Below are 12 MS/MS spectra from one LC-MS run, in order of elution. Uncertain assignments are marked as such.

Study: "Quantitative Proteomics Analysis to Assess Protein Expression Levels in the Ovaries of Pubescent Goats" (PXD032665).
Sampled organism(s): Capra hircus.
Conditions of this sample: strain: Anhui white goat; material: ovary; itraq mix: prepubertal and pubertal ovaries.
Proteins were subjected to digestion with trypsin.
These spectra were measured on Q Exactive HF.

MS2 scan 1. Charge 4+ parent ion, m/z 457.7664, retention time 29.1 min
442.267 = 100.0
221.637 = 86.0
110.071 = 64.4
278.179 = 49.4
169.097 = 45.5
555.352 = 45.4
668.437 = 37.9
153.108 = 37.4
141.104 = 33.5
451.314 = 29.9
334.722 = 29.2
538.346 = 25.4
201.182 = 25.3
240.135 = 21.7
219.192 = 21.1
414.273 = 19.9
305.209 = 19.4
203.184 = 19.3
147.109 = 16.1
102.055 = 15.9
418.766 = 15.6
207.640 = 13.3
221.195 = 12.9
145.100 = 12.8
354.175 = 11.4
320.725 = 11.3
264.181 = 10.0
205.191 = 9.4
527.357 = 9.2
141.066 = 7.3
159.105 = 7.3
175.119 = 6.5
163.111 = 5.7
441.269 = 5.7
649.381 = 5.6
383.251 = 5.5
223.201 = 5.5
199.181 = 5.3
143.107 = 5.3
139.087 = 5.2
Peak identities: imm E = 102.055, imm H = 110.071, int(T[-18.0106]G) = 141.066, int(PA) = 169.097, b1^2 = 221.637, int(PAA) = 240.135, b2^2 = 278.179, tag ion = 305.209, b3^2 = 334.722, int(PAAN) = 354.175, b4^2 = 383.251, a1 = 414.273, b5^2 = 418.766, b1 = 442.267, y1 = 451.314, a2 = 527.357, y2 = 538.346, b2 = 555.352, y3-H2O = 649.381, b3 = 668.437
Proposed sequence: [+304.2054]-HLIPAANT[-18.0106]GESK[+304.2054] (moderate, 70%); else [+304.2054]-HLIPAANTGE[-18.0106]SK[+304.2054] (very low, 20%)
Precursor neutral mass: 1827.036 Da

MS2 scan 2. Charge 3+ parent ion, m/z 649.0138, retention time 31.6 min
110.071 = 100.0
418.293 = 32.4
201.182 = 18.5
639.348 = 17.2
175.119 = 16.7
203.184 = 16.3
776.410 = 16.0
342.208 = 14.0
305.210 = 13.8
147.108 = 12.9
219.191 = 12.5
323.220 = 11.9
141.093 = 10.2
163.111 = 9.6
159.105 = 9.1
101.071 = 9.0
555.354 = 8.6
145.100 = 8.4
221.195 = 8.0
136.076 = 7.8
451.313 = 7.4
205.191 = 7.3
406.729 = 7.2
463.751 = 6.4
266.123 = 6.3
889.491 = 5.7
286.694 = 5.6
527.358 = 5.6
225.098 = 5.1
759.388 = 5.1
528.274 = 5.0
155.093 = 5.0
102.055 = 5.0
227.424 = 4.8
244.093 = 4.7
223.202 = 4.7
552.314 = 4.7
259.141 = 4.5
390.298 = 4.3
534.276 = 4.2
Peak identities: imm Q = 101.071, imm E = 102.055, imm H = 110.071, imm Y = 136.076, y1 = 175.119, int(HS) = 225.098, int(EN) = 244.093, y2-NH3 = 259.141, int(HQ) = 266.123, tag ion = 305.210, b3^2 = 342.208, a1 = 390.298, b4^2 = 406.729, b1 = 418.293, b5^2 = 463.751, a2 = 527.358, b6^2 = 528.274, y4 = 552.314, b2 = 555.354, y5 = 639.348, y6-NH3 = 759.388, y6 = 776.410, y7 = 889.491
Proposed sequence: [+304.2054]-IHQENELHSYLTR at M+1 (very high, 99%)
Formula: C78[13C]7H134N25[15N]O26
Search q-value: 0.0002
Precursor neutral mass: 1944.020 Da (M+1 peak)

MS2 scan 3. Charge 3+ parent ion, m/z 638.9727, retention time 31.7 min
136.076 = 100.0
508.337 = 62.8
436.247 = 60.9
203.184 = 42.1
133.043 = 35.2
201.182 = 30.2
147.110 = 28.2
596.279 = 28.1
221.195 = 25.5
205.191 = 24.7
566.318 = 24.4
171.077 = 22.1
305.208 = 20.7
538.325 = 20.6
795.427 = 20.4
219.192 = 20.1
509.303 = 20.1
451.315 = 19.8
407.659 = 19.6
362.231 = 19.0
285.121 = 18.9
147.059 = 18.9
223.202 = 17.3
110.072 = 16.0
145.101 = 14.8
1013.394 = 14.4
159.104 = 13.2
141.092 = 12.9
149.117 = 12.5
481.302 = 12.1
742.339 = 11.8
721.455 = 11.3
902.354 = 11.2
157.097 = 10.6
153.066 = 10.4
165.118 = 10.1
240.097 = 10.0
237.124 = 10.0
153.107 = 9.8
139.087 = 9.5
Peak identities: imm C(cam) = 133.043, imm Y = 136.076, tag ion = 305.208, b1 = 436.247, y1 = 451.315, y2 = 508.337, b2 = 596.279, y4 = 721.455, b5-H2O = 1013.394
Proposed sequence: [+304.2054]-MC[+57.0215]C[+71.0371]C[+57.0215]TYNVGK[+304.2054] (moderate, 70%)
Precursor neutral mass: 1913.896 Da

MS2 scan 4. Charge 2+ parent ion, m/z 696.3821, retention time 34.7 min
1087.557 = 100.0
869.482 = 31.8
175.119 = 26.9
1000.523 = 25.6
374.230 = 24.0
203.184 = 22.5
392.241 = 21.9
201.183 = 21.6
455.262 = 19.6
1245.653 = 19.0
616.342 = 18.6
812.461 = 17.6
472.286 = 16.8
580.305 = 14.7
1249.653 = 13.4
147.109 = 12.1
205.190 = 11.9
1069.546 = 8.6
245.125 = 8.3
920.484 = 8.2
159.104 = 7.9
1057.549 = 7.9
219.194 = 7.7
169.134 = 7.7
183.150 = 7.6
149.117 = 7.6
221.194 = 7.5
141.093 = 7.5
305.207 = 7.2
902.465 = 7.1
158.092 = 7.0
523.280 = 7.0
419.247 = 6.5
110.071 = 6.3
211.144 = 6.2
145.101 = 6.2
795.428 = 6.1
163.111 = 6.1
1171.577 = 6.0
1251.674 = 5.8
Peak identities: y1-NH3 = 158.092, y1 = 175.119, int(PL-CO) = 183.150, int(PL) = 211.144, y2-NH3 = 245.125, b1 = 392.241, y4-NH3 = 455.262, y4 = 472.286, b2 = 523.280, b3 = 580.305, y6 = 616.342, y8-NH3 = 795.428, y8 = 812.461, y9 = 869.482, b7-H2O = 902.465, b7 = 920.484, y10 = 1000.523
Proposed sequence: [+304.2054]-SMGPVGSPLSR (very high, 99%)
Formula: C52[13C]7H102N17[15N]O18S
Mass error: -3.5 ppm
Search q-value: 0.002
Precursor neutral mass: 1390.750 Da
Peptide ends: one end was not made by the enzyme

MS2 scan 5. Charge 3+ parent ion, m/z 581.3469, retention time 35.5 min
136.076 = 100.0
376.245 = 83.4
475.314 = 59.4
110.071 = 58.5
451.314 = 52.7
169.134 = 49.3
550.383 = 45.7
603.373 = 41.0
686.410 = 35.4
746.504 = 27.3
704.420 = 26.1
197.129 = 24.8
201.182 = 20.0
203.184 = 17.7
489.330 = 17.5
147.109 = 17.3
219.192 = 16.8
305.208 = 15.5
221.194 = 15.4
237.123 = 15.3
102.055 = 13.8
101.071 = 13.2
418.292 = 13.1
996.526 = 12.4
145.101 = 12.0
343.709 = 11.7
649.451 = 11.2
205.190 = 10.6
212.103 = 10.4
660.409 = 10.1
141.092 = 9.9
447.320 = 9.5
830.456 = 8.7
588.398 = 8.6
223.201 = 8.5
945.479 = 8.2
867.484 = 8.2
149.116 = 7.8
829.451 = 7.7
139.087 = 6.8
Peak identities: imm Q = 101.071, imm E = 102.055, imm Y = 136.076, int(PV-CO) = 169.134, int(PV) = 197.129, tag ion = 305.208, b1 = 376.245, a2 = 447.320, y1 = 451.314, b2 = 475.314, y2 = 550.383, b3 = 603.373, y3 = 649.451, b4-H2O = 686.410, b4 = 704.420, y4 = 746.504, b5 = 867.484, b6 = 996.526
Proposed sequence: [+304.2054]-AVQTYEPVVK[+304.2054] (very high, 99%)
Formula: C66[13C]14H132N18[15N]2O22
Mass error: -2.7 ppm
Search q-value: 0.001
Precursor neutral mass: 1741.019 Da
Peptide ends: one end was not made by the enzyme

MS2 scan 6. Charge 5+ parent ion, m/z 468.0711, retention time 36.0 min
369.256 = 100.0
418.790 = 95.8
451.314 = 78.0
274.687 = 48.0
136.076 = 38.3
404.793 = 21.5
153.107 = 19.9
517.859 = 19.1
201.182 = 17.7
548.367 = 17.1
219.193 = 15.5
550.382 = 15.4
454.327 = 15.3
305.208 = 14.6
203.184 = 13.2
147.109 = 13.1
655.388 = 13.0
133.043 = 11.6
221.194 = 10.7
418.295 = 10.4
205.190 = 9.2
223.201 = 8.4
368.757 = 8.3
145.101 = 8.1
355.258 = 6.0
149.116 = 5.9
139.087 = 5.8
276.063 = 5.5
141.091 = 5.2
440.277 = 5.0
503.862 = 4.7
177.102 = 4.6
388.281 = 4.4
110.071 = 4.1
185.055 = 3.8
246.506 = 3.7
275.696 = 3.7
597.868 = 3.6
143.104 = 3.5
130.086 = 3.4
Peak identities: imm C(cam) = 133.043, y2^2 = 275.696, int(C[+57.0215]D) = 276.063, tag ion = 305.208, b1^2 = 369.256, b2^2 = 418.790, y1 = 451.314, b4^2 = 517.859, y2 = 550.382, b5^2 = 597.868, b6^2 = 655.388
Proposed sequence: [+304.2054]-K[+304.2054]VVVC[+57.0215]DN[+0.9840]GTGFVK[+304.2054] (high, 90%)
Formula: C83[13C]21H174N25[15N]3O29S
Mass error: -6.3 ppm
Precursor neutral mass: 2335.319 Da

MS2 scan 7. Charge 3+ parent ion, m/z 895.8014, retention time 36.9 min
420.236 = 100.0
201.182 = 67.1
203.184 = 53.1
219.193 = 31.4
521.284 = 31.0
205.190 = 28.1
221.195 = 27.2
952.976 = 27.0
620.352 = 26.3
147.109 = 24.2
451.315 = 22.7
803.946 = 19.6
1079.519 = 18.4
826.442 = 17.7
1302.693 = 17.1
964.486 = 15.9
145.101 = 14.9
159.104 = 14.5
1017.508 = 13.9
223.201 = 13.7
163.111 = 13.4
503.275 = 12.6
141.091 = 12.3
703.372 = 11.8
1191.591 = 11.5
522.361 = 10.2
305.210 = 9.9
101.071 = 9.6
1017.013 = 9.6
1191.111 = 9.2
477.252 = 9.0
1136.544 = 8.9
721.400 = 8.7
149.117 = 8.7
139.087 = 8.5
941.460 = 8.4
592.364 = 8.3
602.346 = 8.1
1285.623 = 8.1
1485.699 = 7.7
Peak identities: imm Q = 101.071, tag ion = 305.210, b1 = 420.236, y1 = 451.315, b2-H2O = 503.275, b2 = 521.284, y2 = 522.361, a3 = 592.364, b3-H2O = 602.346, b3 = 620.352, b10^2 = 703.372, b4 = 721.400, y12^2 = 803.946, b15^2 = 952.976, b6 = 964.486, b16^2 = 1017.013, b16^2 isotope = 1017.508, b7 = 1079.519, b8 = 1136.544
Proposed sequence: [+304.2054]-DTVTQDN[+0.9840]GIRPSSLDQMAK[+304.2054] (very high, 99%)
Formula: C98[13C]14H189N31[15N]2O40S
Mass error: -2.9 ppm
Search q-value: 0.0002
Precursor neutral mass: 2684.382 Da

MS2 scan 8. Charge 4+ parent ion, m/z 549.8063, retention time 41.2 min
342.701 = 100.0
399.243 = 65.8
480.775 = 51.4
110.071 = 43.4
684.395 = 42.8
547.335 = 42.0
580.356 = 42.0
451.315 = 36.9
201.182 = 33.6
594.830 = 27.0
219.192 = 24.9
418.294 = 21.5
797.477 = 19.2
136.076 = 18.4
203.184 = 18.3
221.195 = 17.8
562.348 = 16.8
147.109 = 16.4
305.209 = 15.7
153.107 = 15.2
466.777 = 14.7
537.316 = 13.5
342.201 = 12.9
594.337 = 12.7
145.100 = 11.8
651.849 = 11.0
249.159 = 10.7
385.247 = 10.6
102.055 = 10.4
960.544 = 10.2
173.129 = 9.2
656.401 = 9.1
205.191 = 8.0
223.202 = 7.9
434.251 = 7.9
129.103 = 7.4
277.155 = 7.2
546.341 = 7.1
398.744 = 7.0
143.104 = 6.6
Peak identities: imm E = 102.055, imm H = 110.071, imm Y = 136.076, int(LY-CO) = 249.159, int(LY) = 277.155, tag ion = 305.209, b3^2 = 342.701, b4^2 = 399.243, b1 = 418.294, y1 = 451.315, b5^2 = 480.775, b6^2 = 537.316, b2 = 547.335, y2-H2O = 562.348, y2 = 580.356, b7^2 = 594.337, b8^2 = 651.849, a3 = 656.401, b3 = 684.395, b4 = 797.477, b5 = 960.544
Proposed sequence: [+304.2054]-LEHLYLNN[+0.9840]NSIEK[+304.2054] (low, 50%); else [+304.2054]-LEHLYLN[+0.9840]NNSIEK[+304.2054] (very low, 35%); else [+304.2054]-LEHLYLNNN[+0.9840]SIEK[+304.2054] (very low, 10%)
Precursor neutral mass: 2195.196 Da

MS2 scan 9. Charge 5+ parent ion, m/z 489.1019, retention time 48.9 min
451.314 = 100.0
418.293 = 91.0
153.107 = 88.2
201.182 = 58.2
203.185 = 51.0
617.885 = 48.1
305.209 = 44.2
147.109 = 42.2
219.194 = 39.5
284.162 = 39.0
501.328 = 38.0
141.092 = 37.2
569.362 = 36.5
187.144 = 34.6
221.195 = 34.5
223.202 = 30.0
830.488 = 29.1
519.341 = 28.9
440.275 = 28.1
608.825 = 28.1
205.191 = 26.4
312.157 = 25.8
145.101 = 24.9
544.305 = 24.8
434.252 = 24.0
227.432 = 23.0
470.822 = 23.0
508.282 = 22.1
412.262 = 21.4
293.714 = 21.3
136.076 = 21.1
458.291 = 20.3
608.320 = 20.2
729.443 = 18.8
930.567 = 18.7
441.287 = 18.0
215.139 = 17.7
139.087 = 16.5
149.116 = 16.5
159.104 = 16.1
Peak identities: tag ion = 305.209, y6^3 = 412.262, b1 = 418.293, y1 = 451.314, y3^2 = 470.822, b2-H2O = 501.328, b2 = 519.341, y5^2 = 569.362, y6^2 = 617.885, b4-H2O = 729.443, b5-H2O = 830.488
Proposed sequence: [+304.2054]-LTLDTIFVPNT[-18.0106]GK[+304.2054]K[+304.2054] (very low, 25%); else [+304.2054]-LTLD[-18.0106]TIFVPNTGK[+304.2054]K[+304.2054] (very low, 10%)
Precursor neutral mass: 2440.473 Da

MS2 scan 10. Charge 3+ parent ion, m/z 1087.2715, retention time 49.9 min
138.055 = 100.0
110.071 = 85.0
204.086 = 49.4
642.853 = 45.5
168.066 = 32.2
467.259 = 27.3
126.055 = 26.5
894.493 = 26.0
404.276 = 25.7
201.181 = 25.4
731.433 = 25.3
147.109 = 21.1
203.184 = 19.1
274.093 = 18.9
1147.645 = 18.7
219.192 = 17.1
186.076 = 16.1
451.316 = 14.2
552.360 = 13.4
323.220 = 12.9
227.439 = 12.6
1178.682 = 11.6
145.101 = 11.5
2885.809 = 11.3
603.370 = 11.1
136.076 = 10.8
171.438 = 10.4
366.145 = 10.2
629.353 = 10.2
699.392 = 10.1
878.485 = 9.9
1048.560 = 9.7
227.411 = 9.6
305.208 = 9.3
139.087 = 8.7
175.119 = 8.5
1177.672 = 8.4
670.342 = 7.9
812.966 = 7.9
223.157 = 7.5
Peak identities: imm H = 110.071, imm Y = 136.076, b1 = 404.276, y1 = 451.316, y2 = 552.360, b3 = 603.370, b9^2 = 642.853, b10^2 = 699.392, b4 = 731.433, b12^2 = 812.966, b5 = 894.493, b7 = 1048.560, b8 = 1147.645, y8 = 1177.672, y8 isotope = 1178.682
Proposed sequence: [+304.2054]-VQAQYPGVHIINEVVEPSAEQITK[+304.2054] at M+2 (very high, 98%)
Formula: C132[13C]14H237N37[15N]2O44
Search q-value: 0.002
Precursor neutral mass: 3258.793 Da (M+2 peak)

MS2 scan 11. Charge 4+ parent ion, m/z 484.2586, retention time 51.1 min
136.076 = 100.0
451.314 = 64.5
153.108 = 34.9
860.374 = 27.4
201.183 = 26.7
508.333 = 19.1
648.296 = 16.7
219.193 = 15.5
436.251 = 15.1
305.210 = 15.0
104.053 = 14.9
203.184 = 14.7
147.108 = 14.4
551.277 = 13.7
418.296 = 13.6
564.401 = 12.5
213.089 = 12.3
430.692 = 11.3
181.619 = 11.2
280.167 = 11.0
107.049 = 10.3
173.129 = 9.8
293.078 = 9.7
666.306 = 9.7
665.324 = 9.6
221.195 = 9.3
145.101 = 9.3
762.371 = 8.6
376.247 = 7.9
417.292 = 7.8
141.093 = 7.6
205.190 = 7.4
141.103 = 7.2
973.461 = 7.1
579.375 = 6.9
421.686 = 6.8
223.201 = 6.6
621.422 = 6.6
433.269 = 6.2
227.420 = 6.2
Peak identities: no assignments
Proposed sequence: no reliable match
Precursor neutral mass: 1933.005 Da

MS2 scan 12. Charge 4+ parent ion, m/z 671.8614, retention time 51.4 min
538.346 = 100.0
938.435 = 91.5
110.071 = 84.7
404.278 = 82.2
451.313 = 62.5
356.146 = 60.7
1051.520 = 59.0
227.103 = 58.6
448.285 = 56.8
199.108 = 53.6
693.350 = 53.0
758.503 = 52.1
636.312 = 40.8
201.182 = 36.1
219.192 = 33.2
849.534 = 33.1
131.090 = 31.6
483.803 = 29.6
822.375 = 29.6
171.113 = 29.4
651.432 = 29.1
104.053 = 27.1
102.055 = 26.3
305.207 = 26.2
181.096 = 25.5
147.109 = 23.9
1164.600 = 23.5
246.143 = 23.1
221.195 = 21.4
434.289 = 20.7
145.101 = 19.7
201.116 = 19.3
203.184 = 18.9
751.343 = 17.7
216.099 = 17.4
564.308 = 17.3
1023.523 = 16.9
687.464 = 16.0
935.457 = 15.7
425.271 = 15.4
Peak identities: imm E = 102.055, imm M = 104.053, int(GL) = 171.113, int(TP-H2O) = 181.096, int(TP) = 199.108, int(NT) = 216.099, int(PE) = 227.103, int(PEE) = 356.146, b1 = 404.278, y5^2 = 425.271, y1-NH3 = 434.289, y1 = 451.313, y2 = 538.346, b2 = 564.308, y3 = 651.432, b3 = 693.350, y5 = 849.534, b6 = 938.435, a7 = 1023.523, b7 = 1051.520, b8 = 1164.600
Proposed sequence: [+304.2054]-VC[+57.0215]EMGGLLVNTPEEPTLSK[+304.2054] at M+2 (high, 90%); else [+304.2054]-VC[+57.0215]EMGGLLVN[+0.9840]TPEEPTLSK[+304.2054] at M+1 (very low, 10%)
Formula: C102[13C]14H196N28[15N]2O37S2
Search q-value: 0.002
Precursor neutral mass: 2683.416 Da (M+2 peak)